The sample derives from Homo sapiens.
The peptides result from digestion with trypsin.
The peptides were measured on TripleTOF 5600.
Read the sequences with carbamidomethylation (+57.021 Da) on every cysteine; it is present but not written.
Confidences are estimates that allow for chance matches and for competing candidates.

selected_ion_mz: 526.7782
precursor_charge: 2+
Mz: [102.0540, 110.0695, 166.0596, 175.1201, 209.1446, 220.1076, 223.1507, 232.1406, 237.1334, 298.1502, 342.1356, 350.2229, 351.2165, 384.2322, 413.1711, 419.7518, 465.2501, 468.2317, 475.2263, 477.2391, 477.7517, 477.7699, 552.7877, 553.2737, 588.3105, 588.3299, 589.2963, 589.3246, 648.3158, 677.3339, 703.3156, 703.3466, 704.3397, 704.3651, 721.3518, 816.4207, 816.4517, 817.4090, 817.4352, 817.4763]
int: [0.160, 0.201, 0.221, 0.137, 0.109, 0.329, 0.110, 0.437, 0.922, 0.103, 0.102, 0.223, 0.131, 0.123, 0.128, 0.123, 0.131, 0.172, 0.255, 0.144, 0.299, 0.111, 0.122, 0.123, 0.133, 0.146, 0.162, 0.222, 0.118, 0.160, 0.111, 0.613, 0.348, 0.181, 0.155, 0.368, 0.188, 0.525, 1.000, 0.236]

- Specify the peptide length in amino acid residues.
  Peptide length = 10 residues.

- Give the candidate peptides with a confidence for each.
  VHIDIGADGR (prob. 99%)

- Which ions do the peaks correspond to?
  237.1334 (b2) | 703.3466 (y7) | 232.1406 (y2) | 816.4207 (y8) | 475.2263 (y5) | 350.2229 (b3) | 110.0695 (imm(H)) | 468.2317 (y9-H2O(2+)) | 477.2391 (y9(2+)) | 175.1201 (y1) | 588.3105 (y6) | 465.2501 (b4)

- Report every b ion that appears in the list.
  b2, b3 and b4.

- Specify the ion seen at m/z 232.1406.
  m/z 232.1406 is labelled y2, which refers to the last 2 residues (GR), charge 1+.

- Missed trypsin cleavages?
  Zero missed sites.